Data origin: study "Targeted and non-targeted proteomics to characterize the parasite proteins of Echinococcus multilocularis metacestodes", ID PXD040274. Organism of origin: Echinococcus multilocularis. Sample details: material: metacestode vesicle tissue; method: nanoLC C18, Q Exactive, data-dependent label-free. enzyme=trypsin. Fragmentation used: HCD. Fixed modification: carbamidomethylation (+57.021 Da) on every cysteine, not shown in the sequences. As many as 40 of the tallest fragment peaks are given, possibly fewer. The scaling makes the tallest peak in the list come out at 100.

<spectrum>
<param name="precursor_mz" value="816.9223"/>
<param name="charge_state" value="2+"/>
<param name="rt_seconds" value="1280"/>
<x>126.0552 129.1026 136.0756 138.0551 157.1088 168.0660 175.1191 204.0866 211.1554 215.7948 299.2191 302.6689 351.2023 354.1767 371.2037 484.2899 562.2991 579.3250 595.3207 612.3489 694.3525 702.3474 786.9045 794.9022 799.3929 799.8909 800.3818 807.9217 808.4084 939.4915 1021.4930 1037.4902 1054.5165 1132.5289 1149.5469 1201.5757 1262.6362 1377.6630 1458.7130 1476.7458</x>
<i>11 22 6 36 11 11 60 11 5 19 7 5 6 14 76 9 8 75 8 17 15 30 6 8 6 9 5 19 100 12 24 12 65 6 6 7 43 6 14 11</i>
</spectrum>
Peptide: RVDIQPTEDFKER
Reliability: 99%
Formula: C70H113N21O24; Calculated monoisotopic mass: 1631.8267 Da; Protein match: Glutamate dehydrogenase (A0A068Y8H1); Protein positions: 448-460; Protein's organism: Echinococcus multilocularis; Precursor neutral mass: 1631.830 Da
Assignments: y1-H2O at 157.1088 | y1 at 175.1191 | b3-NH3 at 354.1767 | b3 at 371.2037 | b4 at 484.2899 | y4-NH3 at 562.2991 | y4 at 579.3250 | b5-NH3 at 595.3207 | b5 at 612.3489 | y5 at 694.3525 | prec-H2O^2+ at 807.9217 | prec-NH3^2+ at 808.4084 | b8 at 939.4915 | y8 at 1021.4930 | b9-NH3 at 1037.4902 | b9 at 1054.5165 | y9-NH3 at 1132.5289 | y9 at 1149.5469 | b10 at 1201.5757 | y10 at 1262.6362 | y11 at 1377.6630 | b12 at 1458.7130 | y12 at 1476.7458